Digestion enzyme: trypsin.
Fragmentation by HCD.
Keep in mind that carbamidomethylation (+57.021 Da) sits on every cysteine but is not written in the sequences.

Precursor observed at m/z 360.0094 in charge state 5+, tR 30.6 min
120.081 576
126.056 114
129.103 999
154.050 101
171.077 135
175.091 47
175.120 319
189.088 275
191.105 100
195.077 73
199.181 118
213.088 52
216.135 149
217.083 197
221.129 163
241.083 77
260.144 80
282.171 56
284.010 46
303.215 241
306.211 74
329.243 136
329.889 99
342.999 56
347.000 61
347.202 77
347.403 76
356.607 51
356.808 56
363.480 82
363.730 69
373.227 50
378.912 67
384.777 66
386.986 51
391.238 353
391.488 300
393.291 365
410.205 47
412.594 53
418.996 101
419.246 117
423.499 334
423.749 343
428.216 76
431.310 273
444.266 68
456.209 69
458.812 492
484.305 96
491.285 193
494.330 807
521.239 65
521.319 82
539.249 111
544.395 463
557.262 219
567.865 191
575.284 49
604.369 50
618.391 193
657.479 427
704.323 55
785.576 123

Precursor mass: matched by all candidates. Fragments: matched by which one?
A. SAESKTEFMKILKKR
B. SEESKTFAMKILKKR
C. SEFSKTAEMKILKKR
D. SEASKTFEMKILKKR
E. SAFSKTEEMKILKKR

B

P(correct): 99%
What each peak is: 175.12 = y1; 303.22 = y2; 431.31 = y3; 544.40 = y4; 657.48 = y5; 329.24 = y5^2; 785.58 = y6; 393.29 = y6^2; 458.81 = y7^2; 306.21 = y7^3; 494.33 = y8^2; 329.89 = y8^3; 567.87 = y9^2; 378.91 = y9^3; 618.39 = y10^2; 412.59 = y10^3; 484.31 = y12^3; 217.08 = b2; 384.78 = y6-NH3^2; 189.09 = a2; 356.61 = precursor-NH3^5; 216.14 = SK internal; 260.14 = MK internal; 373.23 = MKI internal; 444.27 = AMKI internal; 120.08 = immonium F; 356.81 = precursor-NH3^5 isotope